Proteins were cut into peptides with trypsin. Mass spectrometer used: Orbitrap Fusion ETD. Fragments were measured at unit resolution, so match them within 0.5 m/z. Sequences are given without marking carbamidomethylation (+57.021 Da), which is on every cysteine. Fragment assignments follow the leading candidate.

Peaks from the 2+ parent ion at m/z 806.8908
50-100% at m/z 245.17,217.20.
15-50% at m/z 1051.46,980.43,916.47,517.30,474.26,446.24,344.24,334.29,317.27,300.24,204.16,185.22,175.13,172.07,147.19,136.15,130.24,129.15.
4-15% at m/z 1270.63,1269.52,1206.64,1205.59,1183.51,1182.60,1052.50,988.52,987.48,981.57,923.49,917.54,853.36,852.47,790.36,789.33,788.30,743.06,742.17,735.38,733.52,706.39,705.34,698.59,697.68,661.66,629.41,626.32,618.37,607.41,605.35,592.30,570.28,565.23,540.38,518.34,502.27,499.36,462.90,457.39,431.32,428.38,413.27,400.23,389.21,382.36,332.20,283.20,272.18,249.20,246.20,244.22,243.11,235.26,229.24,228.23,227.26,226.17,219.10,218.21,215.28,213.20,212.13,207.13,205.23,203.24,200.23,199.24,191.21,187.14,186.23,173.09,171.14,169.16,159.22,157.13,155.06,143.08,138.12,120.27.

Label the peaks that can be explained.
y1-H2O (129.15) | y1 (147.19) | y2-NH3 (187.14) | y2 (204.16) | a2 (217.20) | b2 (245.17) | y3-NH3 (300.24) | y3 (317.27) | b3 (344.24) | b4-H2O (413.27) | b4 (431.32) | y4 (446.24) | y5 (517.30) | y5 13C (518.34) | a6 (605.35) | y6 (618.37) | y13-H2O(2+) (626.32) | y7 (705.34) | y8 (852.47) | y9 (923.49) | y10 (980.43) | y10 13C (981.57) | y11 (1051.46) | y11 13C (1052.50) | y12 (1182.60) | y12 13C (1183.51) | y13 (1269.52) | y13 13C (1270.63)

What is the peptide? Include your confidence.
{"MLVSMAGAM(ox)STAEIGK": "99%"}

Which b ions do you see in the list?
b2, b3 and b4.